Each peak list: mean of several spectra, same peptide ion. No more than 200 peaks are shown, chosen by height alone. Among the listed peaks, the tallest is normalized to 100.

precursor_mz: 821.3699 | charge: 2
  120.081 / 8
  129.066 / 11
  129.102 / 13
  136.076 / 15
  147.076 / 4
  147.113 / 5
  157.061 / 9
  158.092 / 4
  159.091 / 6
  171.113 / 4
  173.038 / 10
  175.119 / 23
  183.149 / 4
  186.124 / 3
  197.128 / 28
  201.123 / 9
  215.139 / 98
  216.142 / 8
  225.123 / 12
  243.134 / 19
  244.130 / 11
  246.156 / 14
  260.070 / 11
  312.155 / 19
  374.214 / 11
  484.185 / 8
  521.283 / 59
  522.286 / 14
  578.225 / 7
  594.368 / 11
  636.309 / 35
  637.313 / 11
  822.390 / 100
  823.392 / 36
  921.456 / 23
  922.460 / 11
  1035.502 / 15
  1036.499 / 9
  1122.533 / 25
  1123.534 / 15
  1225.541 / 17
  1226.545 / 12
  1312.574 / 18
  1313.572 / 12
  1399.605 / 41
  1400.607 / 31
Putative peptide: EISSCSNVWDFQAR (99%)
Formula: C70H104N20O24S | Share of listed intensity explained: 67% | Backbone bonds with an ion: 11 of 13 | Source protein: Serine--tRNA ligase (serS, P0A8L1) | Species: Escherichia coli | Residues the ladder does not order: E1-I2, V8-W9
Fragment annotation: 120.081 -> immonium F | 158.092 -> y1-NH3 | 159.091 -> immonium W | 175.119 -> y1 | 201.123 -> internal-IS | 215.139 -> a2 | 216.142 -> a2+i | 225.123 -> b2-H2O | 243.134 -> b2 | 246.156 -> y2 | 312.155 -> b3-H2O | 374.214 -> y3 | 521.283 -> y4 | 522.286 -> y4+i | 636.309 -> y5 | 637.313 -> y5+i | 921.456 -> y7 | 922.460 -> y7+i | 1035.502 -> y8 | 1036.499 -> y8+i | 1122.533 -> y9 | 1123.534 -> y9+i | 1225.541 -> y10 | 1226.545 -> y10+i | 1312.574 -> y11 | 1313.572 -> y11+i | 1399.605 -> y12 | 1400.607 -> y12+i

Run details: Organism of origin: Escherichia coli. Fragmentation mode: HCD.